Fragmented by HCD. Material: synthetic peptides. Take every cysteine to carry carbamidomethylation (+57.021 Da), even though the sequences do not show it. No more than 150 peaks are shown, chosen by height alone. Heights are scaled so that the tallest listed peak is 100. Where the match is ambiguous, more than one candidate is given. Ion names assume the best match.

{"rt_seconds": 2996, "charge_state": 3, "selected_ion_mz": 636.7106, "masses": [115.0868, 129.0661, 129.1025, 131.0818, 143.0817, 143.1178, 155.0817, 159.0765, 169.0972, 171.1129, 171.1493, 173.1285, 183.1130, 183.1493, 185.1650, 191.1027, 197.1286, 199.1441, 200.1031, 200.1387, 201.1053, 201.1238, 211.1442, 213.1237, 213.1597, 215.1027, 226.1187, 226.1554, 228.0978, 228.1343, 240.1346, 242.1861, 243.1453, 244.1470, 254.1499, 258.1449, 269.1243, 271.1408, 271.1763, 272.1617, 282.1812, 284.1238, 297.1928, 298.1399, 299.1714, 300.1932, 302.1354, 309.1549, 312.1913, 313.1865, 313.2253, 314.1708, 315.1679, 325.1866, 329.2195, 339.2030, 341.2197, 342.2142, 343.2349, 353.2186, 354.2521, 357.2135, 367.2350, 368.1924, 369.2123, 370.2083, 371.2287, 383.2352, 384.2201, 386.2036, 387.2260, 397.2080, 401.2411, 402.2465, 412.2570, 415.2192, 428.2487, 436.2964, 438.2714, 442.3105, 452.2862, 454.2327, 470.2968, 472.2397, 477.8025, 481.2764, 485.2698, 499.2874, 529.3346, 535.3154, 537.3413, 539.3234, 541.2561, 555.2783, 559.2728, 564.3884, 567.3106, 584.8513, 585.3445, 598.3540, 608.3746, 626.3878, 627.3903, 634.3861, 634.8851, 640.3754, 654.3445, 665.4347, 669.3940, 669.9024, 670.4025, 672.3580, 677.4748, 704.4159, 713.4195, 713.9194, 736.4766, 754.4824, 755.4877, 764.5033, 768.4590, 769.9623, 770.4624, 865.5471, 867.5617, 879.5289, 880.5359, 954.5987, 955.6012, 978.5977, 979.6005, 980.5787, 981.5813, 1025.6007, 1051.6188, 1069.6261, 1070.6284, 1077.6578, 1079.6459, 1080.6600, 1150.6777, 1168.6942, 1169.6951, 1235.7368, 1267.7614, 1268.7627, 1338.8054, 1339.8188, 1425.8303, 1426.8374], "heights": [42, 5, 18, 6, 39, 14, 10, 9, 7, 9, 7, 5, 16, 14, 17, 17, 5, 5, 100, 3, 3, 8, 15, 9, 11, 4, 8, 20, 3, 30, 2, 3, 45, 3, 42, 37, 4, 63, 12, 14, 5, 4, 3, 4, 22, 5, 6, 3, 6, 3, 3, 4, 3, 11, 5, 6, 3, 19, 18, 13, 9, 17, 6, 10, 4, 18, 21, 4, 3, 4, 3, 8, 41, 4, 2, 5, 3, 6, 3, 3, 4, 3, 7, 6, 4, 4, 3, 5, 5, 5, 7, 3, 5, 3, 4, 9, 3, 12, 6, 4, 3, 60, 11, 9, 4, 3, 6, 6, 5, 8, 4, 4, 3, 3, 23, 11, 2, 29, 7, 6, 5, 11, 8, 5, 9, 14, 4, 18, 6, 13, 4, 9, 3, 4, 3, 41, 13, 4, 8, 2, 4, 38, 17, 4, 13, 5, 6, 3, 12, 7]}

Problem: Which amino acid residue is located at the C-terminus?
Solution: A (alanine).

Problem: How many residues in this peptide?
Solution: A total of 20 residues.

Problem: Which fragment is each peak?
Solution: y2 +TA (191.1027), y4 +PI (401.2411), y5 +K (529.3346), y6 +P (626.3878), y7 +K (754.4824), y8 +I (867.5617), y9 +S (954.5987), y9++ (477.8025), y10 +D (1069.6261), y10++ (535.3154), y11 +V (1168.6942), y11++ (584.8513), y12 +V (1267.7614), y12++ (634.3861), y13 +A (1338.8054), y13++ (669.9024), y14 +S (1425.8303), y14++ (713.4195), y15++ +I (769.9623), b2 +AA (143.0817), b3 +G (200.1031), b4 +A (271.1408), b5 +V (370.2083), y6-H2O (608.3746), y7-H2O (736.4766), y10-H2O (1051.6188), y11-H2O (1150.6777), y14-H2O++ (704.4159), a2 (115.0868), a4 (243.1453), a5 (342.2142), AG internal (129.0661), SA-CO internal (131.0818), AV-CO internal (143.1178), SA internal (159.0765), AV internal (171.1129), VV-CO internal (171.1493), IS-CO internal (173.1285), IS-H2O internal (183.1130), PI-CO internal (183.1493), VI-CO internal (185.1650), VV internal (199.1441), IS internal (201.1238), PI internal (211.1442), VI internal (213.1597), VD internal (215.1027), KP internal (226.1554), GAV internal (228.1343), SAV-H2O internal (240.1346), IK internal (242.1861), ISA-H2O internal (254.1499), SAV internal (258.1449), ISA internal (272.1617), VIS-H2O internal (282.1812), VDS-H2O internal (284.1238), AGAV internal (299.1714), VIS internal (300.1932), VDS internal (302.1354), PIT internal (312.1913), VVD internal (314.1708), SIK internal (329.2195), GAVI internal (341.2197), KPK internal (354.2521), SAVV internal (357.2135), AVIS internal (371.2287), VDSI internal (415.2192), PKPIT internal (537.3413), b3 isotope (201.1053), a4 isotope (244.1470), y4 isotope (402.2465), y6 isotope (627.3903), y12++ isotope (634.8851), y13++ isotope (670.4025), y14++ isotope (713.9194), y7 isotope (755.4877), y15++ isotope (770.4624), y9 isotope (955.6012), y10 isotope (1070.6284), y11 isotope (1169.6951), y12 isotope (1268.7627), y13 isotope (1339.8188), y14 isotope (1426.8374)

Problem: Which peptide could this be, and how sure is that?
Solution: AAGAVISAVVDSIKPKPITA (very strong)

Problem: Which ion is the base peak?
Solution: The m/z 200.1031 peak is b3, meaning the first 3 residues (AAG), charge 1+.

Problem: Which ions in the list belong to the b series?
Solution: b2, b3, b4 and b5.

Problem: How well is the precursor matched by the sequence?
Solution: The m/z calculates to 636.7103, so the error is +0.4 ppm.

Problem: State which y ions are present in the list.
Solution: y2, y4, y5, y6, y7, y8, y9, y10, y11, y12, y13, y14 and y15.